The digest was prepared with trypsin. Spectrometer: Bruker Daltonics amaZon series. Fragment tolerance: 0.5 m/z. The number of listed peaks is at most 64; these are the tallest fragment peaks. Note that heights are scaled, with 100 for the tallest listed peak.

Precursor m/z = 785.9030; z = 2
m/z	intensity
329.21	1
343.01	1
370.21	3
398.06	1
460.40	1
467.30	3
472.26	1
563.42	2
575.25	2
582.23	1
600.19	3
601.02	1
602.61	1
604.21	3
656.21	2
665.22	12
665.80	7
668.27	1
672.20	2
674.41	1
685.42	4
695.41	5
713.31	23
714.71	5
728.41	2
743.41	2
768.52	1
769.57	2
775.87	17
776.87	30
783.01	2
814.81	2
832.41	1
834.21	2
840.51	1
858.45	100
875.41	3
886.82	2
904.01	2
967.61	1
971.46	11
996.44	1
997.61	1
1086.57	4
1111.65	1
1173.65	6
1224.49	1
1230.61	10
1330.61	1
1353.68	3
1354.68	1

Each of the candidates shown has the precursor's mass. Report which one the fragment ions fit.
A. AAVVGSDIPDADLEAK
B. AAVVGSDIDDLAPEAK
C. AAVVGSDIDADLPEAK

Candidate A.

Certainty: near certain, 99%
Ion assignments:
858.45,y_8
971.46,y_9
1086.57,y_10
1173.65,y_11
1230.61,y_12
665.22,y_13(2+)
600.19,b_7
713.31,b_8
1353.68,b_14
743.41,y_7-H2O
467.30,b_6-H2O
695.41,b_8-H2O
370.21,a_5
685.42,a_8
776.87,prec-H2O(2+)
601.02,b_7 13C
1354.68,b_14 13C